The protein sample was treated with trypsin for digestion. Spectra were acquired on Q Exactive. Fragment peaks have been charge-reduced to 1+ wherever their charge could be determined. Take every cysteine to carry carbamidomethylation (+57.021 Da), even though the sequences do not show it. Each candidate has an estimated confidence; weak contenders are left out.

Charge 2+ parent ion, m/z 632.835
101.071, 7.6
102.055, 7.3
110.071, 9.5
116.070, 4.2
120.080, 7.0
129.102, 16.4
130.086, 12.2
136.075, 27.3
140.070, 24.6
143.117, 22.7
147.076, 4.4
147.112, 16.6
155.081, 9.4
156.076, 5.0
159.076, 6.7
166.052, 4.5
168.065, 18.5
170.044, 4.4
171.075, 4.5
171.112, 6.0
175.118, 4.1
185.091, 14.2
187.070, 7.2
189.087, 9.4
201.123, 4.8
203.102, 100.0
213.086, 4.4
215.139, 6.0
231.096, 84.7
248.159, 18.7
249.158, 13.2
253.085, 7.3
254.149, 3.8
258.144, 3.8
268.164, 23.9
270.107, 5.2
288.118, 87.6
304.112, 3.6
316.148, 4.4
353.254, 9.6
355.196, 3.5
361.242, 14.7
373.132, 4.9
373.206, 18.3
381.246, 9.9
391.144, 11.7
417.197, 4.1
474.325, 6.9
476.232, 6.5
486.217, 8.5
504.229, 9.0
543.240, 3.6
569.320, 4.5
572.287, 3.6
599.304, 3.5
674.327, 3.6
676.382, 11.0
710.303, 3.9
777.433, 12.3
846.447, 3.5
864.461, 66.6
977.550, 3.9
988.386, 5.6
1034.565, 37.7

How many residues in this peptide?
12 residues.

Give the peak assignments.
147.112 y1 | 248.159 y2 | 361.242 y3 | 474.325 y4 | 676.382 y6 | 777.433 y7 | 864.461 y8 | 977.550 y9 | 1034.565 y10 | 231.096 b2 | 288.118 b3 | 129.102 y1-H2O | 130.086 y1-NH3 | 846.447 y8-H2O | 213.086 b2-H2O | 270.107 b3-H2O | 203.102 a2 | 143.117 internal-GI-CO | 159.076 internal-EG-CO | 171.075 internal-ST-H2O | 171.112 internal-GI | 187.070 internal-EG | 189.087 internal-ST | 201.123 internal-IS | 215.139 internal-IT | 258.144 internal-GIS | 304.112 internal-TSD | 316.148 internal-SDI | 391.144 internal-STSD | 417.197 internal-TSDI | 102.055 imm(E)

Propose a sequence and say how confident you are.
TEGISTSDIITK (confidence 0.99)

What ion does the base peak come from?
The annotation at m/z 203.102 is a2, which stands for the first 2 residues (TE), charge 1+, minus CO.

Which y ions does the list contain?
y1, y2, y3, y4, y6, y7, y8, y9 and y10.